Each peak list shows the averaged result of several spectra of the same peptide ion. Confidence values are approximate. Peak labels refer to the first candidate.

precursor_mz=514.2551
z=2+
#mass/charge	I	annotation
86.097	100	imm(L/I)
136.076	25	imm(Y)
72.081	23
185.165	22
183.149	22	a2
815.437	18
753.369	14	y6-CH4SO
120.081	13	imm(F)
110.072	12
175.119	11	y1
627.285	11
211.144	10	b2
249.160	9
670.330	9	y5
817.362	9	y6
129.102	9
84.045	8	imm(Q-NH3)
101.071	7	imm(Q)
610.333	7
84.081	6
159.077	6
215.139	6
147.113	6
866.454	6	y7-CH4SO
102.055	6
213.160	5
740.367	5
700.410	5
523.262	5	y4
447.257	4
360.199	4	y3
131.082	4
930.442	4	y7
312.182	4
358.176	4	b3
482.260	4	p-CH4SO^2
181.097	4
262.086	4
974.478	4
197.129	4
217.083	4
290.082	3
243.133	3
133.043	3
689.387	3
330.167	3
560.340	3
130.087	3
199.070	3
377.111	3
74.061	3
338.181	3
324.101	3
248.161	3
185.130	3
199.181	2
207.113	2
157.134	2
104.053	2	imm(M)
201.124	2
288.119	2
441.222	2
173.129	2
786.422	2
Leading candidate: PLM(+15.99)FYGQR (very strong, 99%)
Modifications: oxidation on M3
Calculated mass: 1026.4957 Da
Explained intensity: 51%
Bond coverage: 6 of 7
Source protein: Hydrogenase-1 small chain (hyaA, P69739)
Protein's organism: Escherichia coli
Residues whose order the peaks leave open: G6-Q7

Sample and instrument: Organism(s): Escherichia coli. Fragmentation by HCD.